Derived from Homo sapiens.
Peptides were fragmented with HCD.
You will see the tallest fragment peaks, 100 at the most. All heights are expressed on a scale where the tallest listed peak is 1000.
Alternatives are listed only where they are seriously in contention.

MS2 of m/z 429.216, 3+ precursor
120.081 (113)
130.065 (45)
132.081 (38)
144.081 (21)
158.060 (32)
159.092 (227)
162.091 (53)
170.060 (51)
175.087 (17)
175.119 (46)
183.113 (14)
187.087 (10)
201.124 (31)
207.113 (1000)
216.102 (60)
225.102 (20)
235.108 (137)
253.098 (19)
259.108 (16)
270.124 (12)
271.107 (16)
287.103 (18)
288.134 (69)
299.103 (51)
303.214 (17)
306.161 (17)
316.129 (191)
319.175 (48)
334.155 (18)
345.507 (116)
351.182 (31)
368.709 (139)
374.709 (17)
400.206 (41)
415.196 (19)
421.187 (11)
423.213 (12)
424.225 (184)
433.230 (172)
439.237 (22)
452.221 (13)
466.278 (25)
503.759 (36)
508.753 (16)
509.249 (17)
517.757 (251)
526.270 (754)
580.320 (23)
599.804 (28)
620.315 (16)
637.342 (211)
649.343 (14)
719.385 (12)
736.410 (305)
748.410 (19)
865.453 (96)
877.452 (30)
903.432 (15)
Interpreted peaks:
120.08,imm. F
159.09,imm. W
175.12,y1
207.11,a2
235.11,b2
288.13,internal WE-CO
303.21,y2
306.16,internal FW-CO
316.13,internal WE
319.18,y5++
334.16,internal FW
351.18,y8+++
368.71,y6++
400.21,y9+++
415.20,internal WEV
421.19,b3
423.21,prec-H2O+++
424.23,y7-H2O++
433.23,y7++
466.28,y3
517.76,y8-NH3++
526.27,y8++
580.32,y4
599.80,y9++
620.32,y5-NH3
637.34,y5
719.39,y6-NH3
736.41,y6
865.45,y7
Top hit: SFWEVGNYKR, confident
Modifications: none; Elemental formula: C60H84N16O16; Theoretical neutral mass: 1284.6251 Da; Matched intensity: 83%; Bond coverage: 9 of 9